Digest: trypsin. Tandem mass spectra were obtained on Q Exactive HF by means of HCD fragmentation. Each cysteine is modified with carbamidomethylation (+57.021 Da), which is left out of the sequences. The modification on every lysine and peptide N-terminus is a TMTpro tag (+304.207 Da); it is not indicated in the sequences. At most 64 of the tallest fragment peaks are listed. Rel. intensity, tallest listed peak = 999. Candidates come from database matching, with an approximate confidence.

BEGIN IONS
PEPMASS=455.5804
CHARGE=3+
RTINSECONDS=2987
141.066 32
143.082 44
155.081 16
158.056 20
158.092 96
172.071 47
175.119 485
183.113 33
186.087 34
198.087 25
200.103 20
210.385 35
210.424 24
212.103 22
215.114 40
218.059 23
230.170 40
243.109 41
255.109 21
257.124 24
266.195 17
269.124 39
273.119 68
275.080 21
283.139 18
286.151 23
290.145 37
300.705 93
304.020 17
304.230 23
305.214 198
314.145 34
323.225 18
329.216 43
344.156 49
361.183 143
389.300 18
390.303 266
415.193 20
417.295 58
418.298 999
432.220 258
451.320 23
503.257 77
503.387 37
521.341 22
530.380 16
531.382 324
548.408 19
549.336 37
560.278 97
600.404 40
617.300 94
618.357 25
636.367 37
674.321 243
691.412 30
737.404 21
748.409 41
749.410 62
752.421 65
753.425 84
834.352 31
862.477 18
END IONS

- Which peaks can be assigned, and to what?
  - 175.119: y1 +R
- 290.145: y2 +D
- 361.183: y3 +A
- 432.220: y4 +A
- 503.257: y5 +A
- 560.278: y6 +G
- 617.300: y7 +G
- 674.321: y8 +G
- 834.352: y9 +C
- 418.298: b1 +L
- 531.382: b2 +L
- 691.412: b3 +C
- 862.477: b6 +GGG
- 158.092: y1-NH3
- 273.119: y2-NH3
- 344.156: y3-NH3
- 415.193: y4-NH3
- 390.303: a1
- 503.387: a2
- 143.082: int(AA)
- 172.071: int(GGG)
- 186.087: int(GGA)
- 200.103: int(GAA)
- 218.059: int(CG)
- 243.109: int(GGGA)
- 257.124: int(GGAA)
- 275.080: int(CGG)
- 305.214: intact tag

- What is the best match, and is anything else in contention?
  LLCGGGAAADR (very strong)

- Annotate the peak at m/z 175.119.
  The signal at m/z 175.119 corresponds to y1, namely the last residue (R), charge 1+.

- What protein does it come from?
  Aldehyde dehydrogenase, mitochondrial (Aldh2, P11884), residues 386 to 396.